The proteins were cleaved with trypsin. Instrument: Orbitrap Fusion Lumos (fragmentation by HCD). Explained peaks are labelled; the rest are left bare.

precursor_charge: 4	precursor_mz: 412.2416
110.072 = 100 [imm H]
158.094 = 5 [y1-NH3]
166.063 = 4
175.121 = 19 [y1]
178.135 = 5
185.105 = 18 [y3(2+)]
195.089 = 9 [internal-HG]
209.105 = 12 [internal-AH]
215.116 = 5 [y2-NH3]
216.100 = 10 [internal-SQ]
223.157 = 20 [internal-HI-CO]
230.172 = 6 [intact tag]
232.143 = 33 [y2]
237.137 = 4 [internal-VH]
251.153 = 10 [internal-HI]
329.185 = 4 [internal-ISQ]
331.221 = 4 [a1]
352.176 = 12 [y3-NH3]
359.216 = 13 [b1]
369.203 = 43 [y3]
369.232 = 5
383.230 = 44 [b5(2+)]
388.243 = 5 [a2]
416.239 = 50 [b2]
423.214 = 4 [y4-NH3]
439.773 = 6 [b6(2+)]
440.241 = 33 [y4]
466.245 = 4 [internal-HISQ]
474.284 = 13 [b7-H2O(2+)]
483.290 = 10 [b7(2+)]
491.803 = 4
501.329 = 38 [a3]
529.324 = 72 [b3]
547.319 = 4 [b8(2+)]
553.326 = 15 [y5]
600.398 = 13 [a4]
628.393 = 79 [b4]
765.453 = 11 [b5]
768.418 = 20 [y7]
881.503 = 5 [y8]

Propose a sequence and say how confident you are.
[+229.1629]-EGLVHISQLAHGR
Est. probability: 99%

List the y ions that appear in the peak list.
y1, y2, y3, y4, y5, y7 and y8.

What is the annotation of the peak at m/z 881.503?
The identity of the m/z 881.503 peak is y8: the last 8 residues (ISQLAHGR), charge 1+.

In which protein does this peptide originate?
Polyribonucleotide nucleotidyltransferase (pnp, B8FR00), residues 657 to 669.

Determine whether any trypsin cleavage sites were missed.
No missed sites.